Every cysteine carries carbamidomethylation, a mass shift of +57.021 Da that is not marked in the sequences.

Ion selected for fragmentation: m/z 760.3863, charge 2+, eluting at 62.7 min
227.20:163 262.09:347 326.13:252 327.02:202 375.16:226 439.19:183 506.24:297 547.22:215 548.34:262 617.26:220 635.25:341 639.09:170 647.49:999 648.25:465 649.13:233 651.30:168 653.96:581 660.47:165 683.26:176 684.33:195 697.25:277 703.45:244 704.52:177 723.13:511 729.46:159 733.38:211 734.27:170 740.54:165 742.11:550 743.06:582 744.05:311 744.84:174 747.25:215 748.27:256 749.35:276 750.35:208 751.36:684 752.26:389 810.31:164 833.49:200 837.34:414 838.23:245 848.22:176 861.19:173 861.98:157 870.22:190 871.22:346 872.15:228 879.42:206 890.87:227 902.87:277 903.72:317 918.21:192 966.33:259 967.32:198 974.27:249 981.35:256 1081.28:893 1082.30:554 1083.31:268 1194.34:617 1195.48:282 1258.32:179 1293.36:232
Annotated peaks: 262.09 [y2], 375.16 [y3], 506.24 [y4], 635.25 [y5], 837.34 [y7], 966.33 [y8], 1081.28 [y9], 1194.34 [y10], 647.49 [y11^2], 227.20 [b2], 326.13 [b3], 439.19 [b4], 683.26 [b6], 617.26 [y5-H2O], 751.36 [prec-H2O^2], 838.23 [y7 isotope], 967.32 [y8 isotope], 1082.30 [y9 isotope], 1195.48 [y10 isotope]
Proposed peptides:
  LLVLDESDEMLSR - 0.99
Modified residues: none
Elemental formula: C64H110N16O24S
Calculated mass: 1518.7600 Da
Mass error: -1.3 ppm
Share of listed intensity explained: 39%
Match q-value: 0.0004
Observed mass: 1518.758 Da

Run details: The proteins were cleaved with trypsin. Fragmentation by CID. Fragment m/z values are accurate only to about 0.5.